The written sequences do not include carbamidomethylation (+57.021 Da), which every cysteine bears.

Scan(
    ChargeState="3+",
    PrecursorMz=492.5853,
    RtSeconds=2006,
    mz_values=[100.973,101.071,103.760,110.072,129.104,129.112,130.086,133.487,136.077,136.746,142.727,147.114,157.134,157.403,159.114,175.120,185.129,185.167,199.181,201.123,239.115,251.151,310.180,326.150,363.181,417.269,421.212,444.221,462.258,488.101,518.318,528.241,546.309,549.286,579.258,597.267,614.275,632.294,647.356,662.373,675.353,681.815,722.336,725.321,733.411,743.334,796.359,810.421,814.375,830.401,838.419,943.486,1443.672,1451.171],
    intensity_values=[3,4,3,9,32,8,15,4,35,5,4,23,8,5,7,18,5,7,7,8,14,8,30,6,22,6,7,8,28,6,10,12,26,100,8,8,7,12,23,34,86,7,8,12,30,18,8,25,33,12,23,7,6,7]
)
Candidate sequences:
1) THSTTSQAISVGMR [0.99]
PTMs: none | Molecular formula: C59H102N20O22S | Calculated monoisotopic mass: 1474.7198 Da | Intensity explained: 43% | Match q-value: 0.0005 | Protein match: Zinc phosphodiesterase ELAC protein 2 (ELAC2, Q9BQ52) | Neutral mass: 1474.734 Da | Order not shown by the fragments: T1-H2, S6-Q7, G12-M13
Marked peaks: Q immonium (101.07), H immonium (110.07), internal AI-28 (157.13), y1 (175.12), internal AI (185.13), internal IS (201.12), b2 (239.12), b3 (326.15), y3 (363.18), y4 (462.26), b5 (528.24), y5 (549.29), b6-18 (597.27), y6 (662.37), b7-18 (725.32), y7 (733.41), b7 (743.33), b8-18 (796.36), b8 (814.38)

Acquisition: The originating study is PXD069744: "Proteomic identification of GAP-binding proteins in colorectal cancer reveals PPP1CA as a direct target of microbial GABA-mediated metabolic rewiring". Sample source (organism): Homo sapiens. The sample: strain: RKO; material: cell lysate; health: colorectal cancer; treatment: glyceraldehyde 3-phosphate. Digested with trypsin. The instrument in this experiment was Orbitrap Fusion Lumos; ions were fragmented by HCD.